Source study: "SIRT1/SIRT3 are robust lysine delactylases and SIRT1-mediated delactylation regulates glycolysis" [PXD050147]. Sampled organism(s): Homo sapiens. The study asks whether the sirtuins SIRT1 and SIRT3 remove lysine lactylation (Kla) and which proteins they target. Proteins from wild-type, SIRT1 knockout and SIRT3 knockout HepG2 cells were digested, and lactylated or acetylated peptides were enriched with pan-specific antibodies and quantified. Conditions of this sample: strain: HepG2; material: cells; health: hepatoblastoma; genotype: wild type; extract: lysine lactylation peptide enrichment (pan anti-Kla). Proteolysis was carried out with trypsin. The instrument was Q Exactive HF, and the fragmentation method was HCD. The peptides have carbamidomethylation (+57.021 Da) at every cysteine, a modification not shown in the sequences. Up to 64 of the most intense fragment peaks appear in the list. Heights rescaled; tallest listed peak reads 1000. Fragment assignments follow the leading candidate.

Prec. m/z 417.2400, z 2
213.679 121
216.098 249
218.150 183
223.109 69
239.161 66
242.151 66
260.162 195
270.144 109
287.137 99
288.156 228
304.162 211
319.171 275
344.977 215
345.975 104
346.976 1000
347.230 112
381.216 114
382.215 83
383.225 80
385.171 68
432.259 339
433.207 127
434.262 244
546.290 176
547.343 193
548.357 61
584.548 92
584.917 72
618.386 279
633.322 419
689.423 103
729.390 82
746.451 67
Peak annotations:
b3: 216.098
b4: 287.137
y2: 347.230
b5-H2O: 382.215
y3: 434.262
y4: 547.343
y5: 618.386
y6: 689.423
y7: 746.451
Ranked matches:
* SGAALSK[+72.0211]K, probability 0.70
* SGAALSKK[+72.0211], probability 0.05
* another sequence or form, probability 0.25
Too few site-determining ions to place the modification firmly.
Precursor neutral mass: 832.465 Da